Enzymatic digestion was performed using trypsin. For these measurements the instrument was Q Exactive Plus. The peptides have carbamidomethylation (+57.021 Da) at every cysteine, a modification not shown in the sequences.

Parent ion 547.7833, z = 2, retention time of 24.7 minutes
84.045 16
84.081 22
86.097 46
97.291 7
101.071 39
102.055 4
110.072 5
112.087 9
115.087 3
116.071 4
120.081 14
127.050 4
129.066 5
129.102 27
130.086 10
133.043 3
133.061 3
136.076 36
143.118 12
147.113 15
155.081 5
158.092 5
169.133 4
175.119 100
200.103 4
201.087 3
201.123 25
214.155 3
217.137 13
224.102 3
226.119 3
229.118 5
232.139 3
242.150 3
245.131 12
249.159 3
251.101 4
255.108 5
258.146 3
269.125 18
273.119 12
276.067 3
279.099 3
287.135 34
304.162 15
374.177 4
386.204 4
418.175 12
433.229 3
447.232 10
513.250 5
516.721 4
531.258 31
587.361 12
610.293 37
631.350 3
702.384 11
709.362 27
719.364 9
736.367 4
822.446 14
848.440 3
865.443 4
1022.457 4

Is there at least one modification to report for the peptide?
Modifications to report: none.

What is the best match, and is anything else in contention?
GSQLVYNTGR (0.99)

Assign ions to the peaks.
y1 175.119; Imm-L/I 86.097; Imm-Q 101.071; y5 610.293; Imm-Y 136.076; y6 709.362; Imm-Q-NH3 84.045; y7 822.446; b3 273.119; y4 447.232; Imm-R-NH3 112.087; b3-H2O 255.108; y1-NH3 158.092; b2-H2O 127.050; b4 386.204; y2 232.139

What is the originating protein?
Sucrose-6F-phosphate phosphohydrolase (TGGT1_217850, S7WA27), residues 207 to 216.